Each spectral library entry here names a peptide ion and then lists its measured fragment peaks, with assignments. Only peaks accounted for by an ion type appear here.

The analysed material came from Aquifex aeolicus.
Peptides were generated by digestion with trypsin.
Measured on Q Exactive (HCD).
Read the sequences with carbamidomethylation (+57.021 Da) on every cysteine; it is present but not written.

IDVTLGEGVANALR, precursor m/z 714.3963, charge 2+
[175.119,5%] y1
[187.108,2%] int(DV-CO)
[187.144,7%] int(TL-CO)
[197.128,3%] int(TL-H2O)
[201.123,9%] a2
[215.104,2%] int(DV)
[215.139,5%] int(TL)
[229.118,20%] b2
[272.158,1%] int(TLG)
[288.203,3%] y2
[298.139,8%] int(DVT-H2O)
[300.155,1%] int(LGE)
[300.191,2%] a3
[316.150,7%] int(DVT)
[328.187,9%] b3
[359.240,2%] y3
[401.240,1%] a4
[411.223,19%] b4-H2O
[429.234,13%] b4
[456.252,1%] y4-NH3
[473.283,5%] y4
[500.283,2%] y10++
[514.325,2%] a5
[524.309,3%] b5-H2O
[542.318,2%] b5
[544.320,15%] y5
[643.388,5%] y6
[700.409,33%] y7
[811.441,1%] y8-H2O
[829.451,17%] y8
[868.462,2%] y9-H2O
[869.453,3%] y9-NH3
[886.473,100%] y9
[999.557,34%] y10
[1082.598,1%] y11-H2O
[1100.604,31%] y11
[1199.676,5%] y12
[1314.700,5%] y13
Posterior probability: 99%

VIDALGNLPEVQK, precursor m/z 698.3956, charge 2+
[185.130,3%] int(AL)
[185.165,63%] a2
[187.071,4%] int(DA)
[201.123,11%] int(ID-CO)
[213.160,26%] b2
[227.102,6%] int(PE)
[228.134,4%] int(NL)
[229.119,9%] int(ID)
[257.161,7%] y2-H2O
[258.144,10%] y2-NH3
[275.172,11%] y2
[285.155,4%] int(LGN)
[300.155,29%] int(IDA)
[326.171,7%] int(PEV)
[328.186,46%] b3
[357.176,5%] int(EVQ)
[371.227,8%] a4
[374.239,13%] y3
[399.224,36%] b4
[413.239,4%] int(IDAL)
[454.231,10%] int(NLPE)
[503.284,4%] y4
[582.322,4%] y5-H2O
[583.312,4%] y5-NH3
[600.336,80%] y5
[683.372,4%] b7
[713.420,14%] y6
[827.462,13%] y7
[867.463,4%] y8-NH3
[884.483,100%] y8
[997.566,30%] y9
[1068.603,14%] y10
[1166.601,5%] y11-NH3
[1183.630,55%] y11
Posterior probability: 99%

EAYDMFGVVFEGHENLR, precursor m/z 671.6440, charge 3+
[157.097,7%] int(GV)
[173.092,38%] a2
[175.119,13%] y1
[183.076,17%] b2-H2O
[201.087,23%] b2
[205.097,9%] int(FG)
[207.113,7%] int(AY-CO)
[219.079,9%] int(DM-CO)
[219.149,8%] int(VF-CO)
[235.108,3%] int(AY)
[247.074,9%] int(DM)
[247.144,5%] int(VF)
[256.165,9%] int(GVV)
[277.118,4%] int(FE)
[279.095,33%] int(YD)
[288.203,4%] y2
[304.165,21%] int(FGV)
[334.677,3%] y5++
[336.137,10%] int(MFG)
[346.140,15%] b3-H2O
[350.135,5%] int(AYD)
[363.188,6%] y6++
[394.141,3%] int(DMF)
[402.243,12%] y3
[403.234,8%] int(FGVV)
[410.135,7%] int(YDM)
[418.703,4%] y7-H2O++
[427.709,8%] y7++
[435.208,6%] int(MFGV)
[451.164,11%] int(DMFG)
[461.166,63%] b4-H2O
[479.177,5%] b4
[501.243,27%] y8++
[531.290,12%] y4
[550.777,34%] y9++
[592.208,5%] b5-H2O
[600.312,9%] y10++
[628.822,43%] y11++
[668.349,14%] y5
[725.369,58%] y6
[767.873,10%] y13++
[768.376,12%] y13++ 13C
[825.390,10%] y14++
[836.405,6%] y7-H2O
[854.412,52%] y7
[906.919,4%] y15++
[984.458,5%] y8-NH3
[1001.479,100%] y8
[1083.528,5%] y9-NH3
[1100.548,69%] y9
[1256.637,25%] y11
[1403.712,7%] y12
Posterior probability: 99%

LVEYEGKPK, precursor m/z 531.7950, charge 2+
[185.165,100%] a2
[186.123,23%] int(GK)
[213.159,51%] b2
[229.118,7%] int(VE)
[244.165,16%] y2
[275.102,8%] int(EY-H2O)
[293.113,6%] int(EY)
[315.165,13%] int(EGK)
[342.202,6%] b3
[416.715,9%] y7-H2O++
[429.282,18%] y4
[475.249,8%] y8++
[558.325,20%] y5
[721.395,29%] y6
[832.418,11%] y7-H2O
[850.428,85%] y7
[949.500,11%] y8
Posterior probability: 99%